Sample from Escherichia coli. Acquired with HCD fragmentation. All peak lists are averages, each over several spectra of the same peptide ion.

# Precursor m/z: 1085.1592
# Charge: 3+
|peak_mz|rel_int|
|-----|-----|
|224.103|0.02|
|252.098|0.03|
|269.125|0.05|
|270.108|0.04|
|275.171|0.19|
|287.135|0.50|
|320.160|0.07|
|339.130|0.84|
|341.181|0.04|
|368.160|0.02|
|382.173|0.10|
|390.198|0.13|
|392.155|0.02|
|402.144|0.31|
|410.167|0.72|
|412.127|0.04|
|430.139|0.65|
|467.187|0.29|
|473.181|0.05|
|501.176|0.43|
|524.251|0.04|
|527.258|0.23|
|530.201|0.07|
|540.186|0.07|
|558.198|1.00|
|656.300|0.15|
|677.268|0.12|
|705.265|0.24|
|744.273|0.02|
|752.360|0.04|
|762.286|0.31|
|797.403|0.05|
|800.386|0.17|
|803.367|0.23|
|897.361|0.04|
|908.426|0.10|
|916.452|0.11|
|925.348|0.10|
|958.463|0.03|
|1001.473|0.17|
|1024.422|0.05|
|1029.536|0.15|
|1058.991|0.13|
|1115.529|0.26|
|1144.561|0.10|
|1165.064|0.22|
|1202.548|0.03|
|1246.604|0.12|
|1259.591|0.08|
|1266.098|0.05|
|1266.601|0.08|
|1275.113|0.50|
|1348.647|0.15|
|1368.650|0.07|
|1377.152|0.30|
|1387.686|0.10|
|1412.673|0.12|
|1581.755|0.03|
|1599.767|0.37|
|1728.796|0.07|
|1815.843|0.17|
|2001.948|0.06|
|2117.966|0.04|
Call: Q[Gln->pyro-Glu]TGC[Carbamidomethyl]AGFGYVLDSVSEPDKDDLLFEHDGAK
ID confidence: high
Monoisotopic mass: 3252.4557 Da
Matched intensity: 75%
Fragment annotation: b3-H2O 252.098; b3 270.108; y3 275.171; int(GYV) 320.160; int(PDK) 341.181; int(FGY) 368.160; y4 390.198; a4 402.144; b4-H2O 412.127; b4 430.139; a5 473.181; b5 501.176; y5 527.258; a6 530.201; b6-H2O 540.186; b6 558.198; y6 656.300; a7 677.268; b7 705.265; b8-H2O 744.273; b8 762.286; y14^2+ 800.386; y7 803.367; a9 897.361; y16^2+ 908.426; y8 916.452; b9 925.348; y18^2+ 1001.473; b10 1024.422; y9 1029.536; y19^2+ 1058.991; y20^2+ 1115.529; y10 1144.561; y21^2+ 1165.064; y22^2+ 1246.604; y11 1259.591; y23-H2O^2+ 1266.098; y23-NH3^2+ 1266.601; y23^2+ 1275.113; y24^2+ 1348.647; y25-NH3^2+ 1368.650; y25^2+ 1377.152; y12 1387.686; y26^2+ 1412.673; y14-H2O 1581.755; y14 1599.767; y15 1728.796; y16 1815.843; y18 2001.948